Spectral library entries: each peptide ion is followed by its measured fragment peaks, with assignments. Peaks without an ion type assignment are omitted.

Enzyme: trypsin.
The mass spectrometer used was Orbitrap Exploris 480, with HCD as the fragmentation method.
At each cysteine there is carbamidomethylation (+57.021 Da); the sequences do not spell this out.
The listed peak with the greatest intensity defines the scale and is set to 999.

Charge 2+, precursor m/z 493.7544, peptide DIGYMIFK
120.081 79 F immonium
129.102 73 y1-H2O
130.086 35 y1-NH3
136.076 34 Y immonium
147.113 89 y1
193.097 36 internal GY-CO
201.123 999 a2
217.137 22 internal MI-CO
221.092 62 internal GY
229.118 76 b2
233.165 20 internal IF-CO
245.132 21 internal MI
261.159 10 internal IF
267.116 10 internal YM-CO
276.170 22 y2-H2O
286.139 17 b3
294.181 177 y2
295.110 15 internal YM
352.132 206 internal GYM
407.265 64 y3
465.217 46 internal IGYM
538.304 43 y4
701.367 20 y5
758.390 241 y6
Reliability: confident